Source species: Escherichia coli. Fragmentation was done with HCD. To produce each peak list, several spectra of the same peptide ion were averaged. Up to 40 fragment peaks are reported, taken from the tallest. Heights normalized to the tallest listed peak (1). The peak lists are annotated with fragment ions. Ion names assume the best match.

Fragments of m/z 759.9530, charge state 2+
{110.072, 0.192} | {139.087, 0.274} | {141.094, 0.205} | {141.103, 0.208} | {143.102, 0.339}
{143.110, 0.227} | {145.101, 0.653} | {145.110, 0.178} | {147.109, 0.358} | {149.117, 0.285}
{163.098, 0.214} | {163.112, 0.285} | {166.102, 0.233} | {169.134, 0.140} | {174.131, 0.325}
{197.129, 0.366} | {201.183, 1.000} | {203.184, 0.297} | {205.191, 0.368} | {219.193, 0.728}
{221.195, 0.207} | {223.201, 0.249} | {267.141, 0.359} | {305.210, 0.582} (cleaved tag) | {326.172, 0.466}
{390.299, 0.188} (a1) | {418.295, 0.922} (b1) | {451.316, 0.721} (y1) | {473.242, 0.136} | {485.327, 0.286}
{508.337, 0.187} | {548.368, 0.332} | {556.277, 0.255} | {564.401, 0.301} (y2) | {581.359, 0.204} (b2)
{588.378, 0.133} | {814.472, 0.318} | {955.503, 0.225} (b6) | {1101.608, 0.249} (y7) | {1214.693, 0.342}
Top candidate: (+304.21)-IYTASDLK(+304.21) - confident, 99%
Modifications: an iTRAQ 8-plex tag on the N-terminus and an iTRAQ 8-plex tag on K8 | Formula: C55[13C]14H115N15[15N]2O20 | Bond coverage: 4 of 7 | Source protein: 3-hydroxydecanoyl-[acyl-carrier-protein] dehydratase (fabA, P0A6Q3) | Location: 155-162 | Order not shown by the fragments: T3-D6